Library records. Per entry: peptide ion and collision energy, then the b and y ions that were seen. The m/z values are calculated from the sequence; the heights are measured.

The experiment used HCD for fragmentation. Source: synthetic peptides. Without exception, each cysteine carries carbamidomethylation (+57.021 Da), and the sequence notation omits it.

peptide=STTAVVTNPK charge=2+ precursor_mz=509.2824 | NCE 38
147.113 11.0 [y1]
189.087 22.0 [b2]
244.166 100.0 [y2]
290.135 5.0 [b3]
329.200 2.0 [y6^2]
358.208 33.0 [y3]
361.172 7.0 [b4]
459.256 54.0 [y4]
558.325 82.0 [y5]
657.393 69.0 [y6]
728.430 37.0 [y7]
829.478 21.0 [y8]

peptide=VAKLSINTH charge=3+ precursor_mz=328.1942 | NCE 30
156.077 100.0 [y1]
171.113 8.0 [b2]
257.124 39.0 [y2]
371.167 42.0 [y3]
406.735 15.0 [y7^2]
484.251 15.0 [y4]
499.324 6.0 [b5]
571.283 43.0 [y5]
684.367 46.0 [y6]

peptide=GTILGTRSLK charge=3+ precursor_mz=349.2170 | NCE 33
147.113 31.0 [y1]
159.076 11.0 [b2]
260.197 7.0 [y2]
302.692 2.0 [y5^2]
331.203 33.0 [y6^2]
347.229 5.0 [y3]
387.745 28.0 [y7^2]
444.287 2.0 [y8^2]
503.330 4.0 [y4]
604.378 9.0 [y5]
661.399 100.0 [y6]
774.483 35.0 [y7]

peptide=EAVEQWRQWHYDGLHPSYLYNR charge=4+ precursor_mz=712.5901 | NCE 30
175.119 13.2 [y1]
201.087 26.3 [b2]
300.155 10.5 [b3]
452.225 14.5 [y3]
456.732 100.0 [y7^2]
514.251 3.9 [b8^2]
525.262 9.2 [y8^2]
545.595 6.6 [y13^3]
565.309 21.1 [y4]
610.315 19.7 [y10^2]
645.968 14.5 [b15^3]
650.308 5.3 [y15^3]
667.828 9.2 [y11^2]
675.821 14.5 [b10^2]
702.342 10.5 [y16^3]
728.373 36.8 [y5]
743.336 5.3 [b6]
749.360 19.7 [y12^2]
764.368 11.8 [y17^3]
799.378 7.9 [b19^3]
807.054 13.2 [y18^3]
814.866 11.8 [b12^2]
815.405 34.2 [y6]
817.889 14.5 [y13^2]
843.376 11.8 [b13^2]
850.068 29.0 [y19^3]
883.091 18.4 [y20^3]
899.918 15.8 [b14^2]
912.457 82.9 [y7]
968.448 42.1 [b15^2]
974.958 3.9 [y15^2]
1027.496 6.6 [b8]
1049.516 6.6 [y8]
1213.575 9.2 [b9]

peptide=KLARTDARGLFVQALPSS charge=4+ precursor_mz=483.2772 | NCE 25
106.050 17.0 [y1]
193.082 8.0 [y2]
290.135 79.0 [y3]
403.219 1.0 [y4]
443.598 3.0 [b12^3]
486.284 65.0 [b13^3]
509.963 84.0 [b14^3]
547.658 11.0 [b15^3]
580.009 2.0 [b16^3]
615.359 2.0 [b11^2]
664.893 10.0 [b12^2]
685.399 2.0 [b6]
728.923 26.0 [b13^2]
756.436 3.0 [b7]
764.441 100.0 [b14^2]
820.983 15.0 [b15^2]

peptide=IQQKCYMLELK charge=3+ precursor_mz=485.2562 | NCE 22
147.113 7.1 [y1]
242.150 39.8 [b2]
251.665 1.0 [y4^2]
260.197 27.5 [y2]
317.186 2.0 [y5^2]
329.671 7.1 [b5^2]
370.208 4.1 [b3]
389.239 4.1 [y3]
398.717 1.0 [y6^2]
411.202 9.2 [b6^2]
476.723 6.1 [b7^2]
478.733 8.2 [y7^2]
502.324 31.6 [y4]
533.265 4.1 [b8^2]
542.780 9.2 [y8^2]
606.809 100.0 [y9^2]
633.364 23.5 [y5]
654.328 3.1 [b10^2]
658.334 4.1 [b5]
670.839 70.4 [y10^2]
796.427 12.2 [y6]
821.397 6.1 [b6]
952.438 4.1 [b7]
956.458 7.1 [y7]